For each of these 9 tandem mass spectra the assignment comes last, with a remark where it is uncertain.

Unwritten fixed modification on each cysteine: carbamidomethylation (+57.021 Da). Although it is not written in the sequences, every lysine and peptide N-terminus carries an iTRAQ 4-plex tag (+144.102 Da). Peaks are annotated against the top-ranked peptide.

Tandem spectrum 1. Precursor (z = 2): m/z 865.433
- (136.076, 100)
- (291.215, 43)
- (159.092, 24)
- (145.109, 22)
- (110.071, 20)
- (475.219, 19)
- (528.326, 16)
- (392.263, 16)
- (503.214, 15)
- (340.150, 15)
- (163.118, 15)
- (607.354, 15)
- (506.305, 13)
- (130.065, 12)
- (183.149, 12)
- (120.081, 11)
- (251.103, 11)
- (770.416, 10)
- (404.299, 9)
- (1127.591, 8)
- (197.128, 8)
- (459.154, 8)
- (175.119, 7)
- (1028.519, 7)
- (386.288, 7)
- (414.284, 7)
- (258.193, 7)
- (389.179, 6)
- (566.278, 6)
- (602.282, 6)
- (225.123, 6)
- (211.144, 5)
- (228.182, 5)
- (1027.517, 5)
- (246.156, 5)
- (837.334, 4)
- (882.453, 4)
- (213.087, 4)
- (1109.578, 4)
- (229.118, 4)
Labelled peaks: none
Peptide: no confident match

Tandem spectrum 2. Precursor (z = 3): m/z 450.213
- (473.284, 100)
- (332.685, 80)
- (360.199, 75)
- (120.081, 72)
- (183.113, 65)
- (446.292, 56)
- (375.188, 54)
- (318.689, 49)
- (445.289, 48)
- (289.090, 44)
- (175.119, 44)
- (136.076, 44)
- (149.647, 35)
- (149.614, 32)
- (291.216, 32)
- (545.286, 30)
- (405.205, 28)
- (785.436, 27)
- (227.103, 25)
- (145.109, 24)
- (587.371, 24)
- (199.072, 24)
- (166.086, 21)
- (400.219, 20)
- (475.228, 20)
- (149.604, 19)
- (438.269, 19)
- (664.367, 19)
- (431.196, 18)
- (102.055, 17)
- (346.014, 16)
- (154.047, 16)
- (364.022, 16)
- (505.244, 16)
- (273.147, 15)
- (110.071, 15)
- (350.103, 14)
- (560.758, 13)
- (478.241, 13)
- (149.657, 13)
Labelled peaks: none
Peptide: unidentified

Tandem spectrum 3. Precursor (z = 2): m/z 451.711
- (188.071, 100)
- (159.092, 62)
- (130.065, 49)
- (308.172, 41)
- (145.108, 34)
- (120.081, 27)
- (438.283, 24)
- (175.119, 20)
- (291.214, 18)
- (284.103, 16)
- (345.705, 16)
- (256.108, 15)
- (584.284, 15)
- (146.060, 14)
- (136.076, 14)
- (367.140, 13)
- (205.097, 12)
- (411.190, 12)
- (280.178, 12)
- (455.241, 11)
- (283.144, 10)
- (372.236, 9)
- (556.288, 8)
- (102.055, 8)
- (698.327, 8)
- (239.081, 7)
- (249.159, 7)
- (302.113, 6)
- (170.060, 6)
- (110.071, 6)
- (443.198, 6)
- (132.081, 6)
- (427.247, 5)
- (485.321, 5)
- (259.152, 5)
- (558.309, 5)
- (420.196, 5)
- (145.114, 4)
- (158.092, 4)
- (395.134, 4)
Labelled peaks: none
Peptide: no reliable match

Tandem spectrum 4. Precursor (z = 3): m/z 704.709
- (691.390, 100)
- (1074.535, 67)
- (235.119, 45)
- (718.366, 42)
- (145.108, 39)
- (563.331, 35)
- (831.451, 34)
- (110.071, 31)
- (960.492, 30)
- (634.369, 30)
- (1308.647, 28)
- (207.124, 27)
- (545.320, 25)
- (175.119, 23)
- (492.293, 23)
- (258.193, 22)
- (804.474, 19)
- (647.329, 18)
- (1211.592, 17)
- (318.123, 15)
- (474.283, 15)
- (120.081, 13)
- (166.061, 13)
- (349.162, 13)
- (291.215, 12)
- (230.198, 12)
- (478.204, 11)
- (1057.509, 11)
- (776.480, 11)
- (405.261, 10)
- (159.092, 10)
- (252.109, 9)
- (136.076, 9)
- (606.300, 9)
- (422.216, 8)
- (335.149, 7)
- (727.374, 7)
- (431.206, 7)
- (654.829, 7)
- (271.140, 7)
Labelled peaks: none
Peptide: not identified

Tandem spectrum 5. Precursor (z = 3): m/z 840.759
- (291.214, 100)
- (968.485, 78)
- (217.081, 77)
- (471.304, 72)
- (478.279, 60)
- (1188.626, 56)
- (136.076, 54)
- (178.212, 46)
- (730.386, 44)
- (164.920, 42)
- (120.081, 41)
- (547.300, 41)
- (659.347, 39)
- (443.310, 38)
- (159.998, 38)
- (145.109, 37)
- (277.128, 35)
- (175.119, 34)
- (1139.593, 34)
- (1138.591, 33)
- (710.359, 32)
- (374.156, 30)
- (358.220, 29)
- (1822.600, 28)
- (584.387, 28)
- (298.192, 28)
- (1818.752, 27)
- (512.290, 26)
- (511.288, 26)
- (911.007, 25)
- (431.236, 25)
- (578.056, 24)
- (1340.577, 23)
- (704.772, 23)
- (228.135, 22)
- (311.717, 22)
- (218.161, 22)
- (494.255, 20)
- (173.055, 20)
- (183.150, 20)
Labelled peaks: none
Peptide: no confident match

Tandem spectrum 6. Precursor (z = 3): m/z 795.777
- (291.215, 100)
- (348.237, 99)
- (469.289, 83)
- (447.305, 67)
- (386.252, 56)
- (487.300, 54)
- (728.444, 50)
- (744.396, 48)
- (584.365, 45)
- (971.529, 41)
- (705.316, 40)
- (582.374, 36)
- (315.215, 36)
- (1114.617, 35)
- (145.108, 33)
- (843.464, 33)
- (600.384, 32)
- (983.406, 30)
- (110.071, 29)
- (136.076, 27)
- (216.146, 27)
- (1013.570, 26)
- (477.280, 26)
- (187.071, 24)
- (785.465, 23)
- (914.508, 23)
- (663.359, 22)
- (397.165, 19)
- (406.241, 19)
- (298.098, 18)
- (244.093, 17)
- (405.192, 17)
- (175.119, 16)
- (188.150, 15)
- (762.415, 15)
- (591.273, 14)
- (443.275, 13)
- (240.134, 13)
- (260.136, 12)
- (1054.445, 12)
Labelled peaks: none
Peptide: unassigned

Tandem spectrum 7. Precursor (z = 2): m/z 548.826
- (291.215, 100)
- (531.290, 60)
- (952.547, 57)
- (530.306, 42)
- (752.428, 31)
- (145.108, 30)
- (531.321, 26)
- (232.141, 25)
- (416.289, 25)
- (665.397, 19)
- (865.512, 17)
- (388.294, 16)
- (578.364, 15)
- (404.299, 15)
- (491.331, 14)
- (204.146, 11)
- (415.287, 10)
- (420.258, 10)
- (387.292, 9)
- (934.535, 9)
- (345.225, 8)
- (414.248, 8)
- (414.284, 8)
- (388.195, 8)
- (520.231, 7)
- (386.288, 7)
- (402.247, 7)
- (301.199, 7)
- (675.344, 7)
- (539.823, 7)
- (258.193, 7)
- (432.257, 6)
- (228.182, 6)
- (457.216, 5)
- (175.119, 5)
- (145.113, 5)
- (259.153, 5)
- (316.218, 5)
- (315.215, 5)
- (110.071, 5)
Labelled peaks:
* 291.215 = y_1 +K
* 404.299 = y_2 +L
* 491.331 = y_3 +S
* 578.364 = y_4 +S
* 665.397 = y_5 +S
* 752.428 = y_6 +S
* 865.512 = y_7 +L
* 232.141 = b_1 +S
* 345.225 = b_2 +L
* 432.257 = b_3 +S
* 386.288 = y_2-H2O
* 414.248 = b_3-H2O
* 675.344 = b_6-H2O
* 204.146 = a_1
* 539.823 = prec-H2O^2
* 145.108 = tag ion
Peptide: SLSSSSLK, 0.95
Mods: only the fixed ones; Bonds covered: 7 of 7; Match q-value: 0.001

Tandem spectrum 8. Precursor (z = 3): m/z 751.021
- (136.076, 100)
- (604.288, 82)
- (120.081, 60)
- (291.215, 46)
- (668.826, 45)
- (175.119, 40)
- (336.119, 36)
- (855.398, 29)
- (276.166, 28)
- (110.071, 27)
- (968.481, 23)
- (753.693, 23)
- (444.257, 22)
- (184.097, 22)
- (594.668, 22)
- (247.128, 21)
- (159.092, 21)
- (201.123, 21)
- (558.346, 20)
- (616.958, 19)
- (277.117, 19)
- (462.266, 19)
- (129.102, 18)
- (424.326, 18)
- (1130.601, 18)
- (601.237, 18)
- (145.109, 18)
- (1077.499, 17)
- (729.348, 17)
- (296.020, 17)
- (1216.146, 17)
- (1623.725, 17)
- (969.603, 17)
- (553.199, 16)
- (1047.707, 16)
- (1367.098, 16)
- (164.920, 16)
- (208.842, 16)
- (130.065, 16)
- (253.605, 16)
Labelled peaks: none
Peptide: unassigned

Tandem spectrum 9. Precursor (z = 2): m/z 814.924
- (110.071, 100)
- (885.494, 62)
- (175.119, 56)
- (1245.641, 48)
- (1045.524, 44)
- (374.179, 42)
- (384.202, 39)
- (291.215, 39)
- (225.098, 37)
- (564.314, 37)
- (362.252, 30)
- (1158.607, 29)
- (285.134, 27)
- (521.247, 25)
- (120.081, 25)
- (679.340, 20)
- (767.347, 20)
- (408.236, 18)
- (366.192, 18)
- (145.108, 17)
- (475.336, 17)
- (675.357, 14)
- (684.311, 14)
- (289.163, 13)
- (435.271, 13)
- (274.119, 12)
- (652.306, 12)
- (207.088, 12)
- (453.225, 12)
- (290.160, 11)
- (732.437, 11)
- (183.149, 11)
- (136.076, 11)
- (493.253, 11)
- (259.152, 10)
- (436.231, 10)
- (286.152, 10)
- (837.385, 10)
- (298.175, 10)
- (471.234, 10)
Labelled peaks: none
Peptide: none found

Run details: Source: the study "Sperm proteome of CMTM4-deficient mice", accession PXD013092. The biological material was derived from Mus musculus. The sample: material: sperm; itraq mix: Cmtm4 knockout and wild type. enzyme=trypsin. Mass spectrometer: Q Exactive.